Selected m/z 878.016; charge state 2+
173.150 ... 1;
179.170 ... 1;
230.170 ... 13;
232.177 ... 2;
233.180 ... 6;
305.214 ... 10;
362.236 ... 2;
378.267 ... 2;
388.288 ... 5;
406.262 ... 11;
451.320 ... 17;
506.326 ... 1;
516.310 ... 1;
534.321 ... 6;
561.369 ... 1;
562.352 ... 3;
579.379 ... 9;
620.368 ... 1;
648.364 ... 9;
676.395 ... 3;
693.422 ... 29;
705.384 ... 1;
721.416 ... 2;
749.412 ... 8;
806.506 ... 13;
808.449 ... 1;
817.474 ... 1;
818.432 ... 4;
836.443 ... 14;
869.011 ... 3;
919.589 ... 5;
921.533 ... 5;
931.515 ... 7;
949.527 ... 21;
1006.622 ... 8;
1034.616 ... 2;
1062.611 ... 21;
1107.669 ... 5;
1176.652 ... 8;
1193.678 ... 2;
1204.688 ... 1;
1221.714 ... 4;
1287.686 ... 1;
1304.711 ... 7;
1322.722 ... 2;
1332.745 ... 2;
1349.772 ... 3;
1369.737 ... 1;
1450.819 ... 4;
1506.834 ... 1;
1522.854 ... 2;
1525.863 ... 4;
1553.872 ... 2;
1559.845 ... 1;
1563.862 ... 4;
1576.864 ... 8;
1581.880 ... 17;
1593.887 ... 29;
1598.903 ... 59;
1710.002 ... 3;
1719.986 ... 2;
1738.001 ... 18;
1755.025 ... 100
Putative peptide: [TMTpro]-TQNTSLINQK[TMTpro], confident, 99%
Elemental formula: C63[13C]14H133N17[15N]4O24
Explained intensity: 65%
Precursor neutral mass: 1754.017 Da
Residues whose order the peaks leave open: none
Explained peaks: prec+ 1755.025, y3+ 693.422, b6+ 949.527, b7+ 1062.611, y1+ 451.320, b5+ 836.443, y4+ 806.506, b1+ 406.262, tag ion 305.214, y2+ 579.379, b3+ 648.364, b8+ 1176.652, b4+ 749.412, y6+ 1006.622, b6-H2O+ 931.515, b9+ 1304.711, b2+ 534.321, y5+ 919.589, a6+ 921.533, y7+ 1107.669, y8+ 1221.714, b5-H2O+ 818.432, y9+ 1349.772, prec-H2O++ 869.011, y3-NH3+ 676.395, y2-NH3+ 562.352, y9-NH3+ 1332.745, a4+ 721.416, a1+ 378.267, a7+ 1034.616, b2-H2O+ 516.310, a2+ 506.326, y2-H2O+ 561.369, b9-NH3+ 1287.686, y8-NH3+ 1204.688, a5+ 808.449, a3+ 620.368

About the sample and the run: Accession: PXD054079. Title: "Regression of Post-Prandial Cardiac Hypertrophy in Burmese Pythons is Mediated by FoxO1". This one is from Python bivittatus. Conditions of this sample: material: heart ventricle tissue; mixed: pooled feeding timepoints (TMT multiplex). Protein digestion was performed with trypsin. MS used: Q Exactive HF-X. Note that fragments of known charge are reported as if singly charged.